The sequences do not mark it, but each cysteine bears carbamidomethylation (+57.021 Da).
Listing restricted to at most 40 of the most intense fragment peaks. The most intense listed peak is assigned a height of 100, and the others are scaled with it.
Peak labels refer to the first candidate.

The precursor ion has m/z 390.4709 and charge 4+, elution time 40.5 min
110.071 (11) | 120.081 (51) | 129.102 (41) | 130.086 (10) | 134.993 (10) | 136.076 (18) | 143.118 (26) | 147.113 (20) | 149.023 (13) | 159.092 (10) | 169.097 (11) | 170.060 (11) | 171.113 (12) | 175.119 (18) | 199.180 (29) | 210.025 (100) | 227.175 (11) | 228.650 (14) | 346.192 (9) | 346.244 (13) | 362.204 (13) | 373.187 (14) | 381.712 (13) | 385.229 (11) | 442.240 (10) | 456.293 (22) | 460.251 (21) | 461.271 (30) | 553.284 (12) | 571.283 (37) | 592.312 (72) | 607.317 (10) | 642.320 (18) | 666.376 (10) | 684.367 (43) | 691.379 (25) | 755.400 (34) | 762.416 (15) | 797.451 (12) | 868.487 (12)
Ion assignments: {"147.113": "y1 +K", "346.244": "y3 +KA", "461.271": "y4 +D", "592.312": "y5 +M", "691.379": "y6 +V", "346.192": "y6²⁺", "762.416": "y7 +A", "381.712": "y7²⁺", "227.175": "b2 +LI", "684.367": "b6", "797.451": "b7 +L", "868.487": "b8 +A", "607.317": "b11²⁺ +VMD", "129.102": "y1-H2O", "130.086": "y1-NH3", "199.180": "a2"}
Best hit: LIRDEGLAVMDKAK 99%
Mods: none; Formula: C67H119N19O21S; Error: -0.2 ppm; Explained intensity: 42%; Backbone bonds with an ion: 8 of 13; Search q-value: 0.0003; Protein: Aspartyl/asparaginyl beta-hydroxylase (ASPH, Q12797); Protein positions: 596-609; Species: Homo sapiens; Precursor neutral mass: 1557.854 Da

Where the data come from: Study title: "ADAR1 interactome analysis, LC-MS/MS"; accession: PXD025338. Species: Homo sapiens. Experimental condition: strain: HEK-293T; material: cells. Digestion: trypsin. Fragmentation by HCD; spectra measured on Q Exactive.